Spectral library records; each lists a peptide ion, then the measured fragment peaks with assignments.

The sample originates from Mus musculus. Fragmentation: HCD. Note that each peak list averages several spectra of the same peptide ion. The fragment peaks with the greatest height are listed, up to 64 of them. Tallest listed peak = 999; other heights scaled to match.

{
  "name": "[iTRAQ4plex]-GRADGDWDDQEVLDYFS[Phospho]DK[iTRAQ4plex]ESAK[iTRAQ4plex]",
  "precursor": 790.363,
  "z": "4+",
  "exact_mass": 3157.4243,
  "mass": [101.071,130.065,136.076,145.109,159.092,185.165,201.124,229.118,244.092,258.108,272.651,291.215,328.187,358.675,362.251,373.135,388.269,425.765,449.284,451.715,483.279,509.229,517.792,544.296,557.737,566.742,575.255,578.326,591.324,616.774,622.263,630.771,663.853,672.369,672.857,681.295,681.789,686.287,686.782,695.292,699.319,716.344,721.364,721.852,730.369,744.827,761.615,761.865,765.870,766.119,777.907,786.911,836.445,850.522,858.882,891.961,900.967,902.429,956.485,1017.449,1034.578,1132.478,1181.639,1389.578],
  "height": [57,65,106,120,98,58,63,74,72,70,204,191,55,638,69,64,94,562,154,70,127,500,177,240,95,999,198,77,388,137,50,496,76,58,979,164,96,85,107,880,51,331,50,83,623,270,87,66,89,98,51,715,324,121,110,84,116,56,84,129,62,184,84,71],
  "ann": ["Q immonium","","Y immonium","cleaved tag","W immonium","","internal EV-CO","internal EV","internal DQ","internal QE","b4(2+)","y1","internal VLD","b6(2+)","y2","internal DQE","","y5(2+)","y3","b7(2+)","y6(2+)","b8(2+)","y7-H3PO4(2+)","b4","b9-H2O(2+)","b9(2+)","","y4","y8-H3PO4(2+)","","b10-NH3(2+)","b10(2+)","","","y9-H3PO4(2+)","","","b11-H2O(2+)","b11-NH3(2+)","b11(2+)","b6-NH3","b6","","","y10-H3PO4(2+)","b12(2+)","","","prec-H3PO4(4+)","prec-H3PO4(4+) isotope","","y11-H3PO4(2+)","y12-H3PO4(2+)","y5","b14(2+)","","y13-H3PO4(2+)","b7","","b8","y7-H3PO4","b9","y8-H3PO4","b11"]
}
Match confidence: almost certain, 99%